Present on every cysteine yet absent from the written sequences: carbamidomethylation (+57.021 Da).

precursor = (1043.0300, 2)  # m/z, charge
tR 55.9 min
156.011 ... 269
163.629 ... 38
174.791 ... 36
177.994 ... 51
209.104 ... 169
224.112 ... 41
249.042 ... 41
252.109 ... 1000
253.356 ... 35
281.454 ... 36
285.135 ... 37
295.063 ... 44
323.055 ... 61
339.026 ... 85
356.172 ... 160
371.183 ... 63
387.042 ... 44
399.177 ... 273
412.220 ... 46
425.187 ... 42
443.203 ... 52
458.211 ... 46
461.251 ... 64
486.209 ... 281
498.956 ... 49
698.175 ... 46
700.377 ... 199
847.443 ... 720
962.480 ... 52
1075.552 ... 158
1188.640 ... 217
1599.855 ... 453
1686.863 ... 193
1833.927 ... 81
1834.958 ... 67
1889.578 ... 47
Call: [+43.0058]-AHFSPSNIILDFPAAGSAAR
Certainty: fairly high
Modified residues: carbamylation on the N-terminus
Elemental formula: C93H141N27O28
Theoretical neutral mass: 2084.0439 Da
Mass error: +0.7 ppm
Matched intensity: 73%
Cleavages seen: 9 of 19
From protein: Sulfhydryl oxidase 1 (QSOX1, O00391)
Observed mass: 2084.045 Da
What each peak is:
156.011 ... 269 [?]
163.629 ... 38 [?]
174.791 ... 36 [?]
177.994 ... 51 [?]
209.104 ... 169 [?]
224.112 ... 41 [a2]
249.042 ... 41 [?]
252.109 ... 1000 [b2]
253.356 ... 35 [?]
281.454 ... 36 [?]
285.135 ... 37 [internal HF]
295.063 ... 44 [?]
323.055 ... 61 [?]
339.026 ... 85 [?]
356.172 ... 160 [?]
371.183 ... 63 [a3]
387.042 ... 44 [?]
399.177 ... 273 [b3]
412.220 ... 46 [internal PSNI]
425.187 ... 42 [?]
443.203 ... 52 [?]
458.211 ... 46 [?]
461.251 ... 64 [y5]
486.209 ... 281 [b4]
498.956 ... 49 [?]
698.175 ... 46 [?]
700.377 ... 199 [y8]
847.443 ... 720 [y9]
962.480 ... 52 [y10]
1075.552 ... 158 [y11]
1188.640 ... 217 [y12]
1599.855 ... 453 [y16]
1686.863 ... 193 [y17]
1833.927 ... 81 [y18]
1834.958 ... 67 [?]
1889.578 ... 47 [?]

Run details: Sample organism: Homo sapiens. Enzymatic digestion was performed using trypsin. Fragmentation was done with HCD.